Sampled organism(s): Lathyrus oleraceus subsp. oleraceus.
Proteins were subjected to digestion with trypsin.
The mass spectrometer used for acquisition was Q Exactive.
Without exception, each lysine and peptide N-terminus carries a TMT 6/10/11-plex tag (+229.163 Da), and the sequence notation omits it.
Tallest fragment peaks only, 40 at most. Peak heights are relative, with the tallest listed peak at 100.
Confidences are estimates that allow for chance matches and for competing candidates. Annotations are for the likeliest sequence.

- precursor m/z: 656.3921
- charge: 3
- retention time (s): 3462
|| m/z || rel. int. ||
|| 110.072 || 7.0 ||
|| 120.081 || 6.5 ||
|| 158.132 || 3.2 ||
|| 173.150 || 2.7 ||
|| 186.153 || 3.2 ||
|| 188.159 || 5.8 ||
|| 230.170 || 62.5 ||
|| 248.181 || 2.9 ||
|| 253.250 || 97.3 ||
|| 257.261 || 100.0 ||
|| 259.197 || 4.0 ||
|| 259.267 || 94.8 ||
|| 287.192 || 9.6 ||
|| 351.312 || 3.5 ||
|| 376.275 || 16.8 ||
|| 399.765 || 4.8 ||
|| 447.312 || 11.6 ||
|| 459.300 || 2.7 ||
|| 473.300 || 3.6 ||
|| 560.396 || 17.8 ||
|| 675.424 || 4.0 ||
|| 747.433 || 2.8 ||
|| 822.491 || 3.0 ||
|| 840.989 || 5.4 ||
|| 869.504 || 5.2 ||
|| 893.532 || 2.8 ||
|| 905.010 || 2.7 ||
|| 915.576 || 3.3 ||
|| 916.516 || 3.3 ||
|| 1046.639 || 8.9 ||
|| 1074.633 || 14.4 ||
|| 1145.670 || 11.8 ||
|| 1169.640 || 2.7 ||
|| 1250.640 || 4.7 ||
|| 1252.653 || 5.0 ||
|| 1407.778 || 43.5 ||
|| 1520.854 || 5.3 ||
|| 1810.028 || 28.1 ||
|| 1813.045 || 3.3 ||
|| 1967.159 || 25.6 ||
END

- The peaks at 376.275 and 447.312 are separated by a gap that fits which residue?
  The residue matching the gap of 71.037 is alanine (A), residue mass 71.037.

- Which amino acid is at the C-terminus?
  Residue: lysine (K).

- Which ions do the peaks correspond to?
  376.275  y1
447.312  y2
560.396  y3
675.424  y4
822.491  y5
893.532  y6
1169.640  y8
840.989  y11 2+
287.192  b1
399.765  b4 2+
473.300  b5 2+
1074.633  b6
1145.670  b7
1407.778  b9
1520.854  b10
259.197  a1
1046.639  a6
1967.159  p
120.081  Imm-F
230.170  tag ion

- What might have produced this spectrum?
  GPGKFEAFDLAK, 99%

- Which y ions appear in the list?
  y1, y2, y3, y4, y5, y6, y8 and y11.

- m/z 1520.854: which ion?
  Peak m/z 1520.854 -> b10: the first 10 residues (GPGKFEAFDL), charge 1+.

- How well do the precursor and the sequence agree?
  theoretical_mz=656.3905; error=+2.5 ppm.

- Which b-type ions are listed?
  b1, b4, b5, b6, b7, b9 and b10.